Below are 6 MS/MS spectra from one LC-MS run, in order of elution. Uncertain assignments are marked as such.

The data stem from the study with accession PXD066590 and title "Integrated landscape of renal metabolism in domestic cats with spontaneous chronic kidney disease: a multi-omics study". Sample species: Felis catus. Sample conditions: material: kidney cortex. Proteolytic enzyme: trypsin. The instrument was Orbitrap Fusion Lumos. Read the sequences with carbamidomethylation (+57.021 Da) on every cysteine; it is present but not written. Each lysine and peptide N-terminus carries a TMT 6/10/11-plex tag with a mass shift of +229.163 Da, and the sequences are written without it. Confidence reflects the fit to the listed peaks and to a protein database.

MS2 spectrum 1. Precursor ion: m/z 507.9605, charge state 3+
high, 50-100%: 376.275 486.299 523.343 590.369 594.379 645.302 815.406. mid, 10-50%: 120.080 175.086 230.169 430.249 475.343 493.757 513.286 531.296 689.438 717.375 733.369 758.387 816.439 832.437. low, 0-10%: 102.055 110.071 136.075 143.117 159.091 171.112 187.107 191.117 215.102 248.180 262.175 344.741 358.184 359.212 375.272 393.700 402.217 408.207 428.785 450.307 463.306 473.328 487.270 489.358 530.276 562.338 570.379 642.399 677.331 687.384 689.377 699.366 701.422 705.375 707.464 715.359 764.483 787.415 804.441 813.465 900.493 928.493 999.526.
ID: N[Deamidated]GQDLGIAFK
Certainty: high, 98%
Assignments:
376.28: y1
523.34: y2
262.18: y2++
594.38: y3
707.46: y4
764.48: y5
402.22: b2
530.28: b3
645.30: b4
758.39: b5
815.41: b6
928.49: b7
999.53: b8
787.42: a6
900.49: a7
143.12: LG-CO internal
171.11: LG internal
120.08: imm F
230.17: cleaved tag

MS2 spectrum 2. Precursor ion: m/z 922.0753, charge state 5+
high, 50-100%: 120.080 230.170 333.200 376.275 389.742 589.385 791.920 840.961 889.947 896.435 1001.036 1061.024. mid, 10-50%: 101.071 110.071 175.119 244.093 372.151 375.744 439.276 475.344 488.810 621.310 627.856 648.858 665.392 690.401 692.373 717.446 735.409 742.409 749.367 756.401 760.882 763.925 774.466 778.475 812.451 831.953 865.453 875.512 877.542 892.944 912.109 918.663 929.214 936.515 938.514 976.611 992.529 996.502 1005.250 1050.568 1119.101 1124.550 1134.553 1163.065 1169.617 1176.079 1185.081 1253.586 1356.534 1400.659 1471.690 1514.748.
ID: DLARPGEISQSQAFDFEFTHVEKPYESYTGQNVK isolated at M+1
Certainty: high, 99%
Assignments:
376.28: y1
475.34: y2
589.39: y3
717.45: y4
774.47: y5
875.51: y6
936.52: y12++
1001.04: y13++
1050.57: y14++
1119.10: y15++
1169.62: y16++
648.86: b10++
692.37: b11++
756.40: b12++
791.92: b13++
865.45: b14++
996.50: b16++
1061.02: b17++
1134.55: b18++
1185.08: b19++
912.11: b22+++
749.37: y11-NH3++
992.53: y13-NH3++
1176.08: b19-H2O++
101.07: imm Q
110.07: imm H
120.08: imm F
230.17: cleaved tag

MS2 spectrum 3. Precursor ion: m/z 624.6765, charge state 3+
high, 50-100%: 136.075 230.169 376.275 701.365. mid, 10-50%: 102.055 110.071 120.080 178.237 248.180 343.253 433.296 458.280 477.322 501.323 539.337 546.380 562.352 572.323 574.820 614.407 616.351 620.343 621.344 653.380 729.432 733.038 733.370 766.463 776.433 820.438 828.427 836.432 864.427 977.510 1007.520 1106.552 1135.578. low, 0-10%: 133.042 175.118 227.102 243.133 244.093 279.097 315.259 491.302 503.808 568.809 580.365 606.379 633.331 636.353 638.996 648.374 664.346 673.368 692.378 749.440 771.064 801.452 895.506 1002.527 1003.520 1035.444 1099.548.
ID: LN[Deamidated]NEYLELNYK
Certainty: high, 98%
Assignments:
376.28: y1
539.34: y2
653.38: y3
766.46: y4
895.51: y5
343.25: b1
458.28: b2
572.32: b3
701.37: b4
864.43: b5
977.51: b6
1106.55: b7
636.35: y3-NH3
749.44: y4-NH3
315.26: a1
673.37: a4
836.43: a5
102.06: imm E
136.08: imm Y
230.17: cleaved tag

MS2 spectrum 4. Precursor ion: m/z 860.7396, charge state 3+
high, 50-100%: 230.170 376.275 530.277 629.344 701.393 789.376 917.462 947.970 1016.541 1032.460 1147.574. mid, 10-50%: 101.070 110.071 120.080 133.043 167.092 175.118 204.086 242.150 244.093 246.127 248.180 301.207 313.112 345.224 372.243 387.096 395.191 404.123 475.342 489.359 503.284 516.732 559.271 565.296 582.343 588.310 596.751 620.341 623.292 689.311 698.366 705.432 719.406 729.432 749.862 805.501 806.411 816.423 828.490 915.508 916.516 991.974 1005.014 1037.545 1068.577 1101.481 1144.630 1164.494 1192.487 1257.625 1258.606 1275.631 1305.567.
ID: AGGDVCQDCIQMVTDIQN[Deamidated]AVR
Certainty: fairly high, 95%
Assignments:
175.12: y1
345.22: y3
588.31: y5
701.39: y6
816.42: y7
917.46: y8
1016.54: y9
1147.57: y10
1275.63: y11
301.21: b1
530.28: b4
629.34: b5
789.38: b6
1032.46: b8
1192.49: b9
1305.57: b10
1257.63: y11-H2O
1258.61: y11-NH3
1164.49: a9
242.15: IQ internal
244.09: QD internal
404.12: CQD internal
101.07: imm Q
133.04: imm C(cam)
230.17: cleaved tag

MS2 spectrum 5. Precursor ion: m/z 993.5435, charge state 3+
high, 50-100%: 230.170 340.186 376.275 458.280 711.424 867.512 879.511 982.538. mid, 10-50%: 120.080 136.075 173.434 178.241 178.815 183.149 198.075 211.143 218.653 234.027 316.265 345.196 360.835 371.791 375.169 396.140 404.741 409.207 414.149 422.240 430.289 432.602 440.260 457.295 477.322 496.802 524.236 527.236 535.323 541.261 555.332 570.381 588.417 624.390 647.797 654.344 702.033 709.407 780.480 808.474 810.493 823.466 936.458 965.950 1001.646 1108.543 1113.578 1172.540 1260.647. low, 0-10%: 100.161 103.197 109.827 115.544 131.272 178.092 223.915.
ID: DLPPGVALPLESNLAFMN[Deamidated]GVSFTK isolated at M+2
Certainty: fairly high, 90%
Assignments:
376.28: y1
477.32: y2
624.39: y3
711.42: y4
810.49: y5
867.51: y6
982.54: y7
1113.58: y8
1260.65: y9
345.20: b1
458.28: b2
555.33: b3
709.41: b5
808.47: b6
879.51: b7
430.29: a2
780.48: a6
183.15: LP-CO internal
211.14: LP internal
340.19: PLE internal
422.24: PPGVA internal
535.32: PPGVAL internal
541.26: PLESN internal
654.34: PLESNL internal
120.08: imm F
230.17: cleaved tag

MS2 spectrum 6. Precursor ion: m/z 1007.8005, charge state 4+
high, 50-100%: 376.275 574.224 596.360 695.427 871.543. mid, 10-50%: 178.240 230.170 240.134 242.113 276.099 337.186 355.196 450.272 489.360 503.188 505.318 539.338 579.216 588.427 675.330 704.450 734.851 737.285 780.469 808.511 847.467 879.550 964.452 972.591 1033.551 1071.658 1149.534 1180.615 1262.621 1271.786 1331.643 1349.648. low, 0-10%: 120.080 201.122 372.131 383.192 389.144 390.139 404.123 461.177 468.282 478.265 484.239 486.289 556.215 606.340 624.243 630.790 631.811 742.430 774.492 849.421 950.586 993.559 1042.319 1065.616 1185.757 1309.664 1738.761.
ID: ASFANEDGQISPGSLLLAGAIAGM[Oxidation]PAASLVTPADVIK isolated at M+1
Certainty: low, 45%
Next best: ASFANEDGQISP[Oxidation]GSLLLAGAIAGMPAASLVTPADVIK isolated at M+1, low, 40%
Too few site-determining ions to place the modification firmly.
Assignments, assuming the first:
376.28: y1
489.36: y2
588.43: y3
774.49: y5
871.54: y6
972.59: y7
1071.66: y8
1271.79: y10
606.34: b4
849.42: b6
964.45: b7
1149.53: b9
1262.62: b10
1349.65: b11
1331.64: b11-H2O
240.13: PAA internal
242.11: SPG internal
276.10: AGM[Oxidation] internal
355.20: ISPG internal
383.19: PADV internal
468.28: PGSLL internal
120.08: imm F
230.17: cleaved tag